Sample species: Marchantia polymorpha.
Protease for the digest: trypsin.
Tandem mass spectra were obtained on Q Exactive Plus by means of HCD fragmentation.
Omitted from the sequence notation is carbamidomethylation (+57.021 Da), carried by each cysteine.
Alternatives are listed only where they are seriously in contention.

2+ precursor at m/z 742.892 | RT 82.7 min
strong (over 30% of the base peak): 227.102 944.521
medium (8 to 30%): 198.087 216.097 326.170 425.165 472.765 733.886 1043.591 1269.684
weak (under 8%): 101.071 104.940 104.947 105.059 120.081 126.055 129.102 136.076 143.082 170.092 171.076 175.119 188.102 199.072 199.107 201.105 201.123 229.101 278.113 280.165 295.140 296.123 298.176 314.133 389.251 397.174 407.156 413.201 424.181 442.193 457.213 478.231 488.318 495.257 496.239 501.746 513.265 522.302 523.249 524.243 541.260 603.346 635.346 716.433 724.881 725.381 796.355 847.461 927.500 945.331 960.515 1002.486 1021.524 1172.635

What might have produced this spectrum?
QSPEVPMIDVTLR, probability 0.99

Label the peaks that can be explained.
mz,ion
101.071,a1
175.119,y1
188.102,a2
198.087,b2-H2O
199.072,b2-NH3
199.107,int. PE-CO
201.105,int. PM-CO
201.123,int. VT
216.097,b2
227.102,int. PE
229.101,int. PM
295.140,b3-H2O
296.123,b3-NH3
314.133,int. SPE
326.170,int. PEV
389.251,y3
413.201,int. SPEV
424.181,b4-H2O
425.165,b4-NH3
442.193,b4
457.213,int. EVPM
472.765,y8 2+
488.318,y4
513.265,a5
522.302,y9 2+
523.249,b5-H2O
541.260,b5
603.346,y5
635.346,y11 2+
716.433,y6
733.886,parent-H2O 2+
927.500,y8-NH3
944.521,y8
1043.591,y9
1172.635,y10
1269.684,y11

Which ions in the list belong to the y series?
y1, y3, y4, y5, y6, y8, y9, y10 and y11.